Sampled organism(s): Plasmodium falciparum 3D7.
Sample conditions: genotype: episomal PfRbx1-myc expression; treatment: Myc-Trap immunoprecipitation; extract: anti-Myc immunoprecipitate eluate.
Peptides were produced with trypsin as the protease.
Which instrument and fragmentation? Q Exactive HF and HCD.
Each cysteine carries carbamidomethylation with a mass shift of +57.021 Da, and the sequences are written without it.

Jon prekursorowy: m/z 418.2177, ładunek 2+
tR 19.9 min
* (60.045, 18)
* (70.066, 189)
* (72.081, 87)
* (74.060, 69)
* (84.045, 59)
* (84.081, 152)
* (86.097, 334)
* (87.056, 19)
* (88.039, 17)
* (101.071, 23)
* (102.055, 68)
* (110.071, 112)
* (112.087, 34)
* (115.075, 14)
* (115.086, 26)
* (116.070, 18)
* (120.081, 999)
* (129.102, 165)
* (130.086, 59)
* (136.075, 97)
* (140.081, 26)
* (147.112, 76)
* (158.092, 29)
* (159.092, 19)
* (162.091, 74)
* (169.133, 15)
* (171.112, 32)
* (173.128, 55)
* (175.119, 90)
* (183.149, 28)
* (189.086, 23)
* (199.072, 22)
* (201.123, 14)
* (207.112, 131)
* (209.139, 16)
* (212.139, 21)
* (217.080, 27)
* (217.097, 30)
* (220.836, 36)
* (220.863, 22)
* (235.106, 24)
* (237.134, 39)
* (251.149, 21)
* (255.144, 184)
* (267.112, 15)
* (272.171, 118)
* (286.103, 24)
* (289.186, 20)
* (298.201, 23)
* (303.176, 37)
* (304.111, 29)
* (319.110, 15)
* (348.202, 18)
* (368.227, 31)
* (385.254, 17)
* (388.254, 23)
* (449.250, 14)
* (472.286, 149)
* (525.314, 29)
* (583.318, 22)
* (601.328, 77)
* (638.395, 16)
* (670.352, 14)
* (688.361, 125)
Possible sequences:
1. FSESIPR [secure, 99%]
Formula: C37H58N10O12
Intensity explained: 66%
Bond coverage: 6 of 6
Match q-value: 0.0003
Source protein: Heat shock protein 90, putative (PF3D7_1443900, Q8IL32)
Location: 468-474
Order taken from the database: none
Labelled peaks: 60.045 [immonium S], 70.066 [immonium P], 84.045 [immonium E-H2O], 86.097 [immonium L/I], 102.055 [immonium E], 112.087 [immonium R-NH3], 120.081 [immonium F], 158.092 [y1-NH3], 173.128 [SI-CO internal], 175.119 [y1], 189.086 [SE-CO internal], 199.072 [SE-H2O internal], 201.123 [SI internal], 207.112 [a2], 217.080 [SE internal], 217.097 [b2-H2O], 235.106 [b2], 255.144 [y2-NH3], 272.171 [y2], 286.103 [SES-H2O internal], 304.111 [SES internal], 368.227 [y3-NH3], 385.254 [y3], 472.286 [y4], 583.318 [y5-H2O], 601.328 [y5], 670.352 [y6-H2O], 688.361 [y6]